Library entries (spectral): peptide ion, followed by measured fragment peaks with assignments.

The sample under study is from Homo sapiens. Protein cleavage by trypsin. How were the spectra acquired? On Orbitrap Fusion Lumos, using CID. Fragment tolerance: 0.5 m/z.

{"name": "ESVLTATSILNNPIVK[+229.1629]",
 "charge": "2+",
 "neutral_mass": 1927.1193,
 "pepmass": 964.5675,
 "peaks": [[376.25, 39, "y1"], [475.27, 21, "y2"], [685.48, 100, "y4"], [686.30, 14, "y4 iso1"], [789.13, 18], [799.51, 68, "y5"], [800.43, 22, "y5 iso1"], [801.39, 18], [819.23, 14], [838.51, 17], [844.03, 18], [856.88, 13, "y14++"], [866.46, 33], [884.34, 26], [893.11, 14], [903.31, 14], [910.97, 22], [913.60, 60, "y6"], [914.53, 22, "y6 iso1"], [925.17, 14], [932.52, 23], [934.80, 15], [937.41, 14], [946.78, 40], [949.38, 26], [955.82, 30, "prec-H2O++"], [997.58, 23, "b10-H2O"], [1015.34, 15], [1026.61, 72, "y7"], [1112.84, 15], [1127.25, 16], [1138.14, 13], [1139.85, 20, "y8"], [1152.48, 14], [1154.96, 15], [1210.24, 13], [1225.61, 19, "b12-H2O"], [1226.78, 33, "y9"], [1243.73, 35, "b12"], [1552.91, 16, "b15"]]}
Certainty: firm

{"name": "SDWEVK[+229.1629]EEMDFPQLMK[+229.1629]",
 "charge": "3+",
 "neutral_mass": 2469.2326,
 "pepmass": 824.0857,
 "peaks": [[376.21, 35, "y1"], [423.48, 79, "y5++"], [496.90, 19, "y6++"], [507.28, 52, "y2"], [508.23, 15, "y2 iso1"], [616.21, 12], [617.07, 25, "b8++ or b5"], [620.23, 32, "y3 or y8++"], [621.36, 12], [673.47, 13, "b9-H2O++"], [682.46, 19, "b9++"], [739.77, 15, "b10++ or y10-H2O++"], [740.41, 25], [748.55, 19, "y4"], [782.05, 18], [799.60, 20], [803.40, 18], [804.63, 30, "b11-H2O++"], [806.43, 12], [808.69, 100], [812.54, 13], [813.29, 21, "b11++"], [813.93, 36], [845.54, 92, "y5"], [846.61, 70], [862.00, 13, "b12++"], [863.09, 15], [917.26, 13, "b13-H2O++ or b13-NH3++"], [928.18, 13], [946.69, 13], [973.87, 18, "b14-H2O++ or b14-NH3++"], [974.61, 12, "b6 or y6-H2O"], [982.79, 55, "b14++"], [983.48, 29], [992.67, 11, "y6"], [1048.43, 33, "b15++"], [1076.27, 16], [1107.64, 18, "y7"], [1625.79, 25, "b11"], [1626.83, 33]]}
Certainty: firm